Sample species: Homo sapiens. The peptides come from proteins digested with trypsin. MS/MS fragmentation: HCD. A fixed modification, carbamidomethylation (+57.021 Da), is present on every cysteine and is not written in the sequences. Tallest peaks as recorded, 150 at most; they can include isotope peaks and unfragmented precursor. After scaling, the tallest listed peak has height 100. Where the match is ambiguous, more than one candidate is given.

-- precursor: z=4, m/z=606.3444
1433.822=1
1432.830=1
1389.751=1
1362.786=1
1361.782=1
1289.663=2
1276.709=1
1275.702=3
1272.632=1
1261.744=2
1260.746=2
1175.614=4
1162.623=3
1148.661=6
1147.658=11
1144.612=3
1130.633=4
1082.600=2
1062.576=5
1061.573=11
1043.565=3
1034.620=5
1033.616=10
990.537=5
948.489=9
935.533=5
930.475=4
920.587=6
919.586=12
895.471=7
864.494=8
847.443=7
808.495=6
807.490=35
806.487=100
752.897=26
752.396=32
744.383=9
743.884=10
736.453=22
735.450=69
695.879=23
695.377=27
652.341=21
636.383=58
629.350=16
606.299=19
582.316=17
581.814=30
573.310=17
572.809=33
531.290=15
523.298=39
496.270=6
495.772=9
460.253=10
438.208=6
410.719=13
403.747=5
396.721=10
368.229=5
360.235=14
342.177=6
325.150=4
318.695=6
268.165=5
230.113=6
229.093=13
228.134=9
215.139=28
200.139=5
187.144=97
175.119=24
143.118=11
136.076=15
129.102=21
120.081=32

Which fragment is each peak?
175.119 = y1 | 360.235 = y3 | 523.298 = y4 | 636.383 = y5 | 318.695 = y5++ | 735.450 = y6 | 368.229 = y6++ | 806.487 = y7 | 403.747 = y7++ | 1033.616 = y9 | 1147.658 = y10 | 1260.746 = y11 | 1361.782 = y12 | 1432.830 = y13 | 215.139 = b2 | 652.341 = b6 | 410.719 = b8++ | 460.253 = b9++ | 990.537 = b10 | 495.772 = b10++ | 1061.573 = b11 | 531.290 = b11++ | 1162.623 = b12 | 581.814 = b12++ | 1275.702 = b13 | 1389.751 = b14 | 695.377 = b14++ | 752.396 = b15++ | 1130.633 = y10-NH3 | 1043.565 = b11-H2O | 1144.612 = b12-H2O | 572.809 = b12-H2O++ | 629.350 = b13-H2O++ | 743.884 = b15-NH3++ | 187.144 = a2 | 200.139 = internal LN-CO | 228.134 = internal LN | 229.093 = internal NN | 268.165 = internal PAV | 342.177 = internal LNN | 438.208 = internal GKDH | 136.076 = imm Y | 496.270 = b10++ M+1 | 573.310 = b12-H2O++ M+1 | 582.316 = b12++ M+1 | 695.879 = b14++ M+1 | 736.453 = y6 M+1 | 744.383 = b15-NH3++ M+1 | 752.897 = b15++ M+1 | 807.490 = y7 M+1 | 808.495 = y7 M+2 | 1034.620 = y9 M+1 | 1062.576 = b11 M+1 | 1148.661 = y10 M+1 | 1261.744 = y11 M+1 | 1276.709 = b13 M+1 | 1362.786 = y12 M+1 | 1433.822 = y13 M+1

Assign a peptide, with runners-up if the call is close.
TLGKDHPAVAATLNNLAVLYGKR 0.99